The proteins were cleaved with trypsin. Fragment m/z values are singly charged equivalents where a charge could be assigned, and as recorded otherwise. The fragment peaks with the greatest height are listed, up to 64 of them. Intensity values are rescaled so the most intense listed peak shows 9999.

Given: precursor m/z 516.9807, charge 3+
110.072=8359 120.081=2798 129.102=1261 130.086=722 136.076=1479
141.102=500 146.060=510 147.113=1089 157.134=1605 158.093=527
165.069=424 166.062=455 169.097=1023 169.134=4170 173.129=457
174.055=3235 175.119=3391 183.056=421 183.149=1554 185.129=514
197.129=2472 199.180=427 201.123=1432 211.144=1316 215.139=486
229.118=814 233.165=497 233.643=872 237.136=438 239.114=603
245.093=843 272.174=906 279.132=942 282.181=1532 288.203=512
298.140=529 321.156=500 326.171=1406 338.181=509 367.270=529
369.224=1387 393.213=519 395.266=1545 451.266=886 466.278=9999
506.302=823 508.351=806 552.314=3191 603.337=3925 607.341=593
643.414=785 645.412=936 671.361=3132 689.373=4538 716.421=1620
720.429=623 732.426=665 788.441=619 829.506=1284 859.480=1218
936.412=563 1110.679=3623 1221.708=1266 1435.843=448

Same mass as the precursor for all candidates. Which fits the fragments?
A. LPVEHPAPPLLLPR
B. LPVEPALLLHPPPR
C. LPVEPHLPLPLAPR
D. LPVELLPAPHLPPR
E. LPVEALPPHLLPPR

Answer: B (LPVEPALLLHPPPR). Ion matches (b and y): 5 for A, 13 for B, 5 for C, 7 for D and 8 for E.

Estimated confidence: near certain, 99%
Assignments:
mz,ion
466.278,y4
110.072,immonium H
169.134,int(PV-CO)
603.337,y5
1110.679,y10
175.119,y1
197.129,int(PV)
716.421,y6
157.134,int(AL-CO)
183.149,a2
395.266,int(PALL)
282.181,int(PAL)
201.123,int(VE-CO)
326.171,int(PVE)
369.224,y3
211.144,b2
829.506,y7
1221.708,y11-H2O
169.097,int(PA)
645.412,int(PALLLH)
272.174,y2
233.643,y4^2
229.118,int(VE)
508.351,int(PALLL)
720.429,b7
607.341,b6
298.140,int(EPA)
158.093,y1-NH3
185.129,int(AL)
141.102,int(PA-CO)
1435.843,y13